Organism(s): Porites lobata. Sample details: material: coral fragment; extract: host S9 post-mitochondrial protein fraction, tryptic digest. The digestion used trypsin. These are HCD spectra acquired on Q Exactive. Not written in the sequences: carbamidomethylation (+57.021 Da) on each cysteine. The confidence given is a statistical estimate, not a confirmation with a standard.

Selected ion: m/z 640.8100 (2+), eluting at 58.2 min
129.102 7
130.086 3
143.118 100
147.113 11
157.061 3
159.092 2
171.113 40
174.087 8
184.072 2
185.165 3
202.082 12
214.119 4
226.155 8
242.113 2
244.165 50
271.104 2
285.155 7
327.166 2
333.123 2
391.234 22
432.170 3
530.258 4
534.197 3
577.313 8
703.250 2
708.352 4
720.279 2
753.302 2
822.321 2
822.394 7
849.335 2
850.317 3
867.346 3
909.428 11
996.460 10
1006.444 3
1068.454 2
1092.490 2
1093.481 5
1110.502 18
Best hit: AVNSSNMWFPK
Conf.: very strong, 99%
Molecular formula: C58H85N15O16S
Monoisotopic mass: 1279.6019 Da
Error: +2.7 ppm
Intensity explained: 90%
Bonds covered: 9 of 10
Source protein: Uncharacterized protein (PLOB_00044627, A0ABN8PKS5)
Position in protein: 79-89
Annotation:
129.102 7 y1-H2O
130.086 3 y1-NH3
143.118 100 a2
147.113 11 y1
157.061 3 unassigned
159.092 2 imm W
171.113 40 b2
174.087 8 int(NS-CO)
184.072 2 int(NS-H2O)
185.165 3 unassigned
202.082 12 int(NS)
214.119 4 int(VN)
226.155 8 y2-H2O
242.113 2 unassigned
244.165 50 y2
271.104 2 unassigned
285.155 7 b3
327.166 2 unassigned
333.123 2 int(SNM)
391.234 22 y3
432.170 3 int(NMW)
530.258 4 unassigned
534.197 3 unassigned
577.313 8 y4
703.250 2 unassigned
708.352 4 y5
720.279 2 unassigned
753.302 2 unassigned
822.321 2 unassigned
822.394 7 y6
849.335 2 unassigned
850.317 3 unassigned
867.346 3 unassigned
909.428 11 y7
996.460 10 y8
1006.444 3 unassigned
1068.454 2 unassigned
1092.490 2 y9-H2O
1093.481 5 y9-NH3
1110.502 18 y9